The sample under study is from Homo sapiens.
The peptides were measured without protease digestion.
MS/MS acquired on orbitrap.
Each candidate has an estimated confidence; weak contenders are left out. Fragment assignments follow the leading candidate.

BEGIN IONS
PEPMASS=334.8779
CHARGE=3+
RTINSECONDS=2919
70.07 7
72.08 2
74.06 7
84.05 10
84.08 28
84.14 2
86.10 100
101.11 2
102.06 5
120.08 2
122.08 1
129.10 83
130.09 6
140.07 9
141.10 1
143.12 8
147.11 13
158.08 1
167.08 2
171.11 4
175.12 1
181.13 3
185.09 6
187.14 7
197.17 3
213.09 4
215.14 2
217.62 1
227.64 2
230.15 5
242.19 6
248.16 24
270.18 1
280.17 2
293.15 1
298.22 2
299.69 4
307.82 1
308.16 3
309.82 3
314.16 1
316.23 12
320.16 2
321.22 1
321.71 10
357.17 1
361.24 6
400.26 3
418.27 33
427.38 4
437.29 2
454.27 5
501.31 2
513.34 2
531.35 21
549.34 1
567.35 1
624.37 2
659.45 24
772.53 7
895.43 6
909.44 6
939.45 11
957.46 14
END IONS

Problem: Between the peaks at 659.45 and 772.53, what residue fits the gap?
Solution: The gap equals 113.08 and corresponds to leucine or isoleucine (L/I), which has a residue mass of 113.08.

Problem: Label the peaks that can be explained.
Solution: y(1) +K at 147.11, y(1)++ at 74.06, y(2) +T at 248.16, y(3) +L at 361.24, y(3)++ at 181.13, y(4) +G at 418.27, y(5) +I at 531.35, y(6) +K at 659.45, y(7) +I at 772.53, y(8)++ +T at 437.29, y(1)-H2O at 129.10, y(1)-NH3 at 130.09, y(2)-H2O at 230.15, y(4)-H2O at 400.26, y(5)-H2O at 513.34, y(6)-H2O++ at 321.22, y(6)-NH3++ at 321.71, b(2)-H2O at 213.09, b(4)-H2O at 454.27, b(4)-H2O++ at 227.64, b(5)-H2O at 567.35, b(6)-H2O at 624.37, a(1) at 102.06, int(IG-CO) at 143.12, int(IG) at 171.11, int(TI-CO) at 187.14, int(TI) at 215.14, int(IK) at 242.19, Imm-E-H2O at 84.05, Imm-K-NH3 at 84.08, Imm-L/I at 86.10, Imm-K at 101.11

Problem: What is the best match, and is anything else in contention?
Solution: ETIKIGLTK (confidence 0.99)

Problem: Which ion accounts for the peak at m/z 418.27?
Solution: The peak at m/z 418.27 comes from y(4), that is, the last 4 residues (GLTK), charge 1+.

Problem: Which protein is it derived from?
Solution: Kinesin-like protein KIF11 (KIF11, P52732), residues 900 to 908.